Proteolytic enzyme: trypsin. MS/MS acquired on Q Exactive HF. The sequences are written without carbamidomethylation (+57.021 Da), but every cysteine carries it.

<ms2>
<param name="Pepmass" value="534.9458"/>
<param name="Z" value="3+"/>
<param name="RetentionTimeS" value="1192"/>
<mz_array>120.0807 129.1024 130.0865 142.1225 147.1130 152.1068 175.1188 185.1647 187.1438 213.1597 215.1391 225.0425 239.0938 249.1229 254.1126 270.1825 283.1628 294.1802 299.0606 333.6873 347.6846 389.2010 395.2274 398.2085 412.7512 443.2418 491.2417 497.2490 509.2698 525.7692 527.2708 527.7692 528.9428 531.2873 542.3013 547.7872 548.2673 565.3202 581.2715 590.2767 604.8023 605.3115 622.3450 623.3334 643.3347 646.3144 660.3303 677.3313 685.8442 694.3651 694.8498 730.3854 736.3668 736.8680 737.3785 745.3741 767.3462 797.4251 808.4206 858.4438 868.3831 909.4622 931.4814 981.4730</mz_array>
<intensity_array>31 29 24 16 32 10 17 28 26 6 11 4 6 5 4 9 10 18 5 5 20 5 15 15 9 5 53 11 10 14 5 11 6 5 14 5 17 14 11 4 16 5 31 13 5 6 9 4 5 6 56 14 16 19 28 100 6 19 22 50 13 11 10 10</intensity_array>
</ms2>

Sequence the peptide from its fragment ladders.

Converting the precursor at m/z 534.9458 (3+) to neutral mass gives 1601.816 Da.

y series, read from the C-terminus, beginning at water plus a proton (19.018):
y1 147.1130: +128.0952 = K
y2 294.1802: +147.0672 = F
y3 395.2274: +101.0472 = T
y4 509.2698: +114.0424 = N
y6 737.3785: +228.1087 = possibly D + L/I, or E + V, or M + P
y7 808.4206: +71.0421 = A
y8 909.4622: +101.0416 = T
Step from the last y ion to MH+: 693.36 = a stretch that the mass alone does not identify

Here is the b series, read from the N-terminus and starting from a proton (1.007):
b2 215.1391: +214.1318 = possibly L/I + T
b ion 565.3202: +350.1811 = a stretch that the mass alone does not identify
b ion 694.3651: +129.0449 = E
b ion 981.4730: +287.1079 = possibly T + W

From b 981.4730, y 737.3785 and the neutral mass: 115.02 = D
From b 981.4730, y 509.2698 and the neutral mass: 113.09 = L/I

Combined: {214.1318}{350.1811}ETADLNTFK. These steps give only the mass of each gap. I and L are not distinguished.

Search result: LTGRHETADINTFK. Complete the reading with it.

214.1318: LT, 214.132 by calculation
350.1811: GRH, 350.181 by calculation
Peptide mass: 1601.816 Da (calculated).

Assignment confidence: almost certain
Fragment annotation: 120.0807 immonium F; 129.1024 y1-H2O+; 130.0865 y1-NH3+; 147.1130 y1+; 187.1438 a2+; 215.1391 b2+; 249.1229 int TF; 283.1628 b5++; 294.1802 y2+; 347.6846 b6++; 389.2010 b7-H2O++; 395.2274 y3+; 398.2085 b7++; 491.2417 b9++; 497.2490 y13+++; 509.2698 y4+; 528.9428 precursor-H2O+++; 547.7872 b10++; 565.3202 b5+; 604.8023 b11++; 646.3144 b12-H2O++; 677.3313 b6-NH3+; 685.8442 y12-H2O++; 694.3651 b6+; 694.8498 y12++; 736.3668 y13-H2O++; 736.8680 y13-NH3++; 737.3785 y6+; 745.3741 y13++; 808.4206 y7+; 909.4622 y8+; 981.4730 b9+